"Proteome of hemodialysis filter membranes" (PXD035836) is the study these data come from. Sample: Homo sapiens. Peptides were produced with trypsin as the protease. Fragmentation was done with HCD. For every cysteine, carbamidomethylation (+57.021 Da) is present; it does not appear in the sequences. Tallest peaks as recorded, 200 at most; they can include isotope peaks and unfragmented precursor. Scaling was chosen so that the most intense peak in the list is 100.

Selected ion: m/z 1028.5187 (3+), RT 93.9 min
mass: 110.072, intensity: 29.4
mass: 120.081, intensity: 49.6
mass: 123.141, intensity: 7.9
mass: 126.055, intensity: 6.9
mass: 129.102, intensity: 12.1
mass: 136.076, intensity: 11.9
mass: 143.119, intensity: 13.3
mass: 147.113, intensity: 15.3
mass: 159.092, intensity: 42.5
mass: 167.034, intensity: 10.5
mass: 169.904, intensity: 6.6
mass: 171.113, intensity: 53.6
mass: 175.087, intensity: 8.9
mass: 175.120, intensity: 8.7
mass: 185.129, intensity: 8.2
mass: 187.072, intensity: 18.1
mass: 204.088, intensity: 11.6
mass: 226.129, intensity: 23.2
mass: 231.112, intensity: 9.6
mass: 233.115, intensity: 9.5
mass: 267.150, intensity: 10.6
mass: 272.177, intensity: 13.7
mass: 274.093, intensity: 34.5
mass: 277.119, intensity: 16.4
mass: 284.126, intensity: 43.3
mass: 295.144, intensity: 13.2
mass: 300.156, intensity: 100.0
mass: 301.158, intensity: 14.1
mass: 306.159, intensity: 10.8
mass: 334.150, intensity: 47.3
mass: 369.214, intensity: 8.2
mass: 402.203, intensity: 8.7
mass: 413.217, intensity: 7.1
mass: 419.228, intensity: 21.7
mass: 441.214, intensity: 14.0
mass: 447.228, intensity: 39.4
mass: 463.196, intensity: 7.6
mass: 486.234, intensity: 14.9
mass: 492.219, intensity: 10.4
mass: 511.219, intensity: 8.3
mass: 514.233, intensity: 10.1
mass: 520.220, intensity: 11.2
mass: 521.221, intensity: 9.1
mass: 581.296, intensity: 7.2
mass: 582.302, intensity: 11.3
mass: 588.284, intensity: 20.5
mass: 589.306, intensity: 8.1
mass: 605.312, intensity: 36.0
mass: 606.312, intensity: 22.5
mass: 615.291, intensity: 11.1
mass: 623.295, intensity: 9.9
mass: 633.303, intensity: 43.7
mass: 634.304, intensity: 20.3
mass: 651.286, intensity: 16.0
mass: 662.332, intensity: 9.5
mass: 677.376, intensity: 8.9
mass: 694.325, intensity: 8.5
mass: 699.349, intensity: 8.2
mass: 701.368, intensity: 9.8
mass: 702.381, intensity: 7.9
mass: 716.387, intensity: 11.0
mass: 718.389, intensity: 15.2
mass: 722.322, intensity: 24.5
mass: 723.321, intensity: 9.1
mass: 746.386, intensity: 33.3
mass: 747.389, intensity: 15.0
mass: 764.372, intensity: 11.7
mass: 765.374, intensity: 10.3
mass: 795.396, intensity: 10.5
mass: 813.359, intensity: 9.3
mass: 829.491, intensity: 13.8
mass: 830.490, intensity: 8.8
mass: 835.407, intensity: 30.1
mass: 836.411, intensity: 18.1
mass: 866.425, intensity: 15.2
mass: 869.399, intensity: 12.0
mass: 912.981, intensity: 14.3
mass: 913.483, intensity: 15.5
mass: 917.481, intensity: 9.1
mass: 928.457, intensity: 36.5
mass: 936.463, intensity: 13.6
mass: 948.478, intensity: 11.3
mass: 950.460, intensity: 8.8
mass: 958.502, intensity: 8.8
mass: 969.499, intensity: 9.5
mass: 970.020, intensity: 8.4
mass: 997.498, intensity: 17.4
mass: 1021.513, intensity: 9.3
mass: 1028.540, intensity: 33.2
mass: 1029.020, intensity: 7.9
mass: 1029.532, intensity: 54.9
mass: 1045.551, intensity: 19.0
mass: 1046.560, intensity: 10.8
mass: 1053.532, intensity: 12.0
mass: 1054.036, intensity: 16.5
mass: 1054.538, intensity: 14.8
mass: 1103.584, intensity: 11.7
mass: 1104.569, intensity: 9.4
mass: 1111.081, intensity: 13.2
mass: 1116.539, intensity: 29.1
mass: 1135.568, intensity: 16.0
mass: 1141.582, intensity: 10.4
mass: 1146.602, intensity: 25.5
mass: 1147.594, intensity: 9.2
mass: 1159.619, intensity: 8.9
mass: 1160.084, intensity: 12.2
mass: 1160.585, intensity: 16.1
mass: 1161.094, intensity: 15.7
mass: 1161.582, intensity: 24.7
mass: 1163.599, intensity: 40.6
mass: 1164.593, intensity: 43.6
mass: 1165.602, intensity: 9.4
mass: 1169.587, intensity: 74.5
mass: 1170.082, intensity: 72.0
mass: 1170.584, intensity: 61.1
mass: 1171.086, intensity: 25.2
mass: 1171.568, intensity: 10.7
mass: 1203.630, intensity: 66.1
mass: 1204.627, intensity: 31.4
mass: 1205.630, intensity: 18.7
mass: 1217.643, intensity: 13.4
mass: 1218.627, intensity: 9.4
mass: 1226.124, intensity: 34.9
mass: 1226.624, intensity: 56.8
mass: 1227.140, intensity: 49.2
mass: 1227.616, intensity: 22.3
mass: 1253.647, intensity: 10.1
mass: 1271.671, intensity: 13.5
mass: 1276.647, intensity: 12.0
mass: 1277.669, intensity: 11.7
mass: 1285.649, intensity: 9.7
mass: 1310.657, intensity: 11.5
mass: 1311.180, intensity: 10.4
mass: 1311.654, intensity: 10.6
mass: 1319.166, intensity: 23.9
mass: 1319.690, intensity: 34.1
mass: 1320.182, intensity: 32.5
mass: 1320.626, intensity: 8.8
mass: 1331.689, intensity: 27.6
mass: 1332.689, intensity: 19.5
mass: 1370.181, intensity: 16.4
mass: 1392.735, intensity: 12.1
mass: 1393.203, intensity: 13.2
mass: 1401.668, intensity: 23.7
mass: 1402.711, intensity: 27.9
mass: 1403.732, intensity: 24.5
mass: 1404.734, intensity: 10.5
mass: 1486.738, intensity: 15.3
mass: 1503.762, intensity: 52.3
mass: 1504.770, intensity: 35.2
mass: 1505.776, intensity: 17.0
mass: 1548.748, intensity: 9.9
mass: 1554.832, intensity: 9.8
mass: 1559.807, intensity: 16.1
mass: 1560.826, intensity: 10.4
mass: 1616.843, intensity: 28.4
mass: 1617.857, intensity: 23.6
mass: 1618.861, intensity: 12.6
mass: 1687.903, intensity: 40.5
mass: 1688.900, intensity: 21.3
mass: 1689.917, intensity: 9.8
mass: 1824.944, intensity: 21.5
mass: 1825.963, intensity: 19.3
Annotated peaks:
* 233.115 = y2 +VD
* 716.387 = y6
* 829.491 = y7 +L
* 958.502 = y8 +E
* 1045.551 = y9 +S
* 1146.602 = y10 +T
* 1203.630 = y11 +G
* 1331.689 = y12 +Q
* 1402.711 = y13 +A
* 1503.762 = y14 +T
* 1616.843 = y15 +L
* 1687.903 = y16 +A
* 1824.944 = y17 +H
* 912.981 = y17(2+)
* 1169.587 = y22(2+)
* 1226.124 = y23(2+) +L
* 1319.166 = y24(2+) +W
* 171.113 = b2 +LG
* 300.156 = b3 +E
* 447.228 = b4 +F
* 633.303 = b5 +W
* 746.386 = b6 +L
* 1486.738 = y14-NH3
* 1310.657 = y24-NH3(2+)
* 615.291 = b5-H2O
* 1253.647 = b23-H2O(2+)
* 143.119 = a2
* 419.228 = a4
* 605.312 = a5
* 718.389 = a6
* 185.129 = internal AL
* 187.072 = internal GE
* 277.119 = internal EF
* 463.196 = internal EFW
* 520.220 = internal GEFW
* 110.072 = imm(H)
* 120.081 = imm(F)
* 159.092 = imm(W)
* 301.158 = b3 13C
* 606.312 = a5 13C
* 634.304 = b5 13C
* 747.389 = b6 13C
* 830.490 = y7 13C
* 913.483 = y17(2+) 13C
* 1046.560 = y9 13C
* 1170.082 = y22(2+) 13C
* 1170.584 = y22(2+) 13C2
* 1171.086 = y22(2+) 13C3
* 1204.627 = y11 13C
* 1205.630 = y11 13C2
* 1226.624 = y23(2+) 13C
* 1332.689 = y12 13C
* 1504.770 = y14 13C
* 1505.776 = y14 13C2
* 1617.857 = y15 13C
* 1618.861 = y15 13C2
* 1688.900 = y16 13C
* 1689.917 = y16 13C2
* 1825.963 = y17 13C
Best match: LGEFWLGNDNIHALTAQGTSELRVDLVD (confidence 0.99)
Calculated mass: 3082.5360 Da
Error: -0.6 ppm
Intensity explained: 50%
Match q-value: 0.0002
Protein match: Ficolin-2 (FCN2, Q15485)
Location: 170-197
Measured neutral mass: 3082.534 Da
Specificity: one end was not made by the enzyme
Order not fixed by the main ion series: L1-G2, G7-I11, R23-L26, V27-D28